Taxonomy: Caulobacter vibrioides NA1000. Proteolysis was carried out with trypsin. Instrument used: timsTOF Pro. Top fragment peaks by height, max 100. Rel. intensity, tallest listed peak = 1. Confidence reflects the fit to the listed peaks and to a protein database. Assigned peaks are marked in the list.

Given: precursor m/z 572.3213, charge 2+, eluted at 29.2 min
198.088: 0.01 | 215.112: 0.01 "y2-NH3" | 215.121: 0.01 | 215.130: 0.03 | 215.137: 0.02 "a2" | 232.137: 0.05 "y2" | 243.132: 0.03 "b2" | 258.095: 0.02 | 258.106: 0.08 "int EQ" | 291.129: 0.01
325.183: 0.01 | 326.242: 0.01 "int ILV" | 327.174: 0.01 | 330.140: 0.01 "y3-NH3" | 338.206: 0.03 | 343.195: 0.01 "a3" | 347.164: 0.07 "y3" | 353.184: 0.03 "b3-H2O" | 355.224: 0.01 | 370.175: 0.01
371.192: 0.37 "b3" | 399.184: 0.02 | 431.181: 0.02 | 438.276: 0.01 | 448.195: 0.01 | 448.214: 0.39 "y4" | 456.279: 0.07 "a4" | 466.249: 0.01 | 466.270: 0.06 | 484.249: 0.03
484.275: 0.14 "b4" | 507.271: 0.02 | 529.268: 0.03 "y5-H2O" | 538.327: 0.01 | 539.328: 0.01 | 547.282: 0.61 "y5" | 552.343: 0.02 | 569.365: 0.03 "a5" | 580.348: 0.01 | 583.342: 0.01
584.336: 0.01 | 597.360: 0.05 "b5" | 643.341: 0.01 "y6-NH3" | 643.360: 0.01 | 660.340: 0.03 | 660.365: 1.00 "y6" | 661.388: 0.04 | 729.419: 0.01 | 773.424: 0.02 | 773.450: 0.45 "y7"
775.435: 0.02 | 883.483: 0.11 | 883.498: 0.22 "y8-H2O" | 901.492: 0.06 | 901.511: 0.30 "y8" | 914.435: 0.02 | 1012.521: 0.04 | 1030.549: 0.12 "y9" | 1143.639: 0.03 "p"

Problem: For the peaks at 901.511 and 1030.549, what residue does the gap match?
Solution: The gap comes to 129.038. The residue that fits is glutamate (E), residue mass 129.043.

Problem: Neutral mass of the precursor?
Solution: Result 1142.628 Da; calc: (m/z − 1.00728) × 2.

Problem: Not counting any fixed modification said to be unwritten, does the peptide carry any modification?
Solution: No, nothing to report.

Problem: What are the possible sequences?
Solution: IEQILVTDGR, secure, 99%

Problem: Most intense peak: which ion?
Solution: The peak at m/z 660.365 comes from y6, that is, the last 6 residues (LVTDGR), charge 1+.

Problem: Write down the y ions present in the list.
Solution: y2, y3, y4, y5, y6, y7, y8 and y9.